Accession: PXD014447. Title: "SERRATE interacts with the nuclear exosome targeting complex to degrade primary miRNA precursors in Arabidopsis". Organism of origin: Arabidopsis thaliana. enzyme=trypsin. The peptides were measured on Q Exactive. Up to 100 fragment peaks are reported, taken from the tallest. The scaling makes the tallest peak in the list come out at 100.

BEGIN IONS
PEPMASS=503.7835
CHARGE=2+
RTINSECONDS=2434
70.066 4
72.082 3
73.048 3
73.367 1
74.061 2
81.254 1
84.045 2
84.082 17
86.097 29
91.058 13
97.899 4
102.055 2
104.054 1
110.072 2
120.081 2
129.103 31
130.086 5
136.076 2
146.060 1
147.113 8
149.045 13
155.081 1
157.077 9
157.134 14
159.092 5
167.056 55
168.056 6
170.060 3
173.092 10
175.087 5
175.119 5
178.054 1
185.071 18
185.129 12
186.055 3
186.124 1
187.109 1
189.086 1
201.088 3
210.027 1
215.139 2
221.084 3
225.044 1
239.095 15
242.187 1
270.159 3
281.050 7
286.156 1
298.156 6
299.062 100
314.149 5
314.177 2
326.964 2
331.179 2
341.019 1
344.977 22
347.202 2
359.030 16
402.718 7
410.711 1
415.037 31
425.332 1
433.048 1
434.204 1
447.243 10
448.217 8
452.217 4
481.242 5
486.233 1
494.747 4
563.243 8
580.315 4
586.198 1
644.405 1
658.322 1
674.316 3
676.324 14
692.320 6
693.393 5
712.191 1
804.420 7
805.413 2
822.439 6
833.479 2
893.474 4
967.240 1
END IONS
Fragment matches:
129.10,y1-H2O
86.10,L/I immonium
84.08,K-NH3 immonium
157.13,a2
185.13,b2
447.24,y8 2+
147.11,y1
804.42,y7-H2O
402.72,y7-H2O 2+
822.44,y7
130.09,y1-NH3
693.39,y6
452.22,y4
580.32,y5
893.47,y8
102.06,E immonium
805.41,y7-NH3
84.05,E-H2O immonium
347.20,y6 2+
434.20,y4-H2O
104.05,M immonium
Top hit: LAELKSSMK, probability 0.99
Molecular formula: C43H79N11O14S
Monoisotopic mass: 1005.5529 Da
Error: -0.4 ppm
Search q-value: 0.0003
Measured neutral mass: 1005.552 Da
Residues whose order the peaks leave open: S6-M8